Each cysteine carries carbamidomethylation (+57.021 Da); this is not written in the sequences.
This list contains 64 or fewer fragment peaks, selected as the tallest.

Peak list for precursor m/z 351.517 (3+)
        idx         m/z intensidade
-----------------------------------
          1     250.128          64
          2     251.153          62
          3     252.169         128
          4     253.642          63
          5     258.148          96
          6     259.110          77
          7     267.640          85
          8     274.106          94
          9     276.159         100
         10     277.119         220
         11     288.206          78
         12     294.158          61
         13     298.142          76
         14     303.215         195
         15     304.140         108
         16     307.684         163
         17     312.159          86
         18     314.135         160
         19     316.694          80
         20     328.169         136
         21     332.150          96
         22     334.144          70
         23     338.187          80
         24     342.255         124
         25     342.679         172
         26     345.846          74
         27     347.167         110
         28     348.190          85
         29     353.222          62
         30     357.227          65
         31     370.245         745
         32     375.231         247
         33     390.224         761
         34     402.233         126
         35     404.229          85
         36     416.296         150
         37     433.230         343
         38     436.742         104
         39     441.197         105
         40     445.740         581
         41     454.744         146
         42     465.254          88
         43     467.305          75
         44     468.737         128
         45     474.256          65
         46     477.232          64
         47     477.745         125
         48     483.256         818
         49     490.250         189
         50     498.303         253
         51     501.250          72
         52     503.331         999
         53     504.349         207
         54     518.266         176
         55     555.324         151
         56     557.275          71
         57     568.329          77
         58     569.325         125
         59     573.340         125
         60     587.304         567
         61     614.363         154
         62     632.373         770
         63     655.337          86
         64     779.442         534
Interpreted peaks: 303.215 (y2); 416.296 (y3); 503.331 (y4); 252.169 (y4 2+); 632.373 (y5); 316.694 (y5 2+); 779.442 (y6); 390.224 (y6 2+); 454.744 (y7 2+); 483.256 (y8 2+); 274.106 (b3); 614.363 (y5-H2O); 307.684 (y5-H2O 2+); 445.740 (y7-H2O 2+); 474.256 (y8-H2O 2+); 345.846 (p-NH3 3+); 259.110 (internal-EF-H2O); 277.119 (internal-EF); 357.227 (internal-SIR); 477.232 (internal-FESI)
Peptide call: SGEFESIRK
Confidence: 0.99
Modified residues: none; Elemental formula: C45H73N13O16; Calculated monoisotopic mass: 1051.5298 Da; Backbone bonds with an ion: 7 of 8; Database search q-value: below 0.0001; Protein: 3-hydroxyacyl-CoA dehydrogenase (MXAN_5136, Q1D233); Organism: Myxococcus xanthus; Residues the ladder does not order: R8-K9

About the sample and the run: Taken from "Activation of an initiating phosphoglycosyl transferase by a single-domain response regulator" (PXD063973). The analysed material came from Myxococcus xanthus DK 1622. Sample details: strain: DK1622 background; material: cells. Protease for the digest: trypsin. Peptides were fragmented with HCD and the spectra were recorded on Orbitrap Exploris 480.